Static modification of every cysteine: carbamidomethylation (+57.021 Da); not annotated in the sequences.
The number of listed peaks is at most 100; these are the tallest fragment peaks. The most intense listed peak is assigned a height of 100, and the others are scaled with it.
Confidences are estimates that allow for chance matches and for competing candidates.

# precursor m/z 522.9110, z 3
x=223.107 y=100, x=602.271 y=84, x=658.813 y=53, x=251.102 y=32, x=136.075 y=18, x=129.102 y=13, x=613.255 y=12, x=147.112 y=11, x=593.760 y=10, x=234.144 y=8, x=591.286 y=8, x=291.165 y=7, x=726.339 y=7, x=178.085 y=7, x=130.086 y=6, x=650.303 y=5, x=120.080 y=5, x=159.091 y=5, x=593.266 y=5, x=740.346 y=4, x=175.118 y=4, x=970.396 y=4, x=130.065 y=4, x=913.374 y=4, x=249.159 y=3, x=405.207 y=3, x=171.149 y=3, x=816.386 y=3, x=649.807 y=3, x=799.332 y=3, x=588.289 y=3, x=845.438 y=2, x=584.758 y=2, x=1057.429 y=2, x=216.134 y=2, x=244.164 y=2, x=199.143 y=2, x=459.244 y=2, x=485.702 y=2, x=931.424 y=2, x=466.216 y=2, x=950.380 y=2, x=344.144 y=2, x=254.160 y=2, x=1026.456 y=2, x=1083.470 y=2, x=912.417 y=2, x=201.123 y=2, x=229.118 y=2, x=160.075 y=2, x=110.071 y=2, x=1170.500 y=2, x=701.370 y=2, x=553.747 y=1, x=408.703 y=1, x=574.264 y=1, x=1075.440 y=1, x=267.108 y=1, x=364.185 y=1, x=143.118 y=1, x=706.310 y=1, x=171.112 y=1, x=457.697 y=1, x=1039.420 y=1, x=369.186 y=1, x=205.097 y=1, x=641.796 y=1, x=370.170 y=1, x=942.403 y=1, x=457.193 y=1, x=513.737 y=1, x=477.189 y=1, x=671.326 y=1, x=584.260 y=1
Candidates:
* SYIPRDEDWNGSK, 99%
Formula: C68H99N19O24
Monoisotopic mass: 1565.7110 Da
Error: +0.1 ppm
Share of listed intensity explained: 80%
Bonds covered: 11 of 12
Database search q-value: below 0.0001
Observed mass: 1565.711 Da
Peak annotations: a2 223.107, y10(2+) 602.271, y11(2+) 658.813, b2 251.102, immonium Y 136.075, y1-18 129.102, internal PRDED 613.255, y1 147.112, y10-17(2+) 593.760, y2 234.144, y5 591.286, y3 291.165, y1-17 130.086, y11-17(2+) 650.303, immonium W 159.091, y10-18(2+) 593.266, y12(2+) 740.346, y4 405.207, y11-18(2+) 649.807, internal PRDEDW 799.332, y2-18 216.134, y8 950.380, internal PR 254.160, y9(2+) 553.747, y5-17 574.264, b3 364.185, y6 706.310, internal PRD 369.186

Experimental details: The biological source of the sample is Marchantia polymorpha. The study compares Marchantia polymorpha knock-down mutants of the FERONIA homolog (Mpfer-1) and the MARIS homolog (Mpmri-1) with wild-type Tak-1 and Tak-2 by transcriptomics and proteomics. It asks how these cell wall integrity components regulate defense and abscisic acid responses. Digestion was done with trypsin. Spectra from Q Exactive Plus, fragmentation method HCD.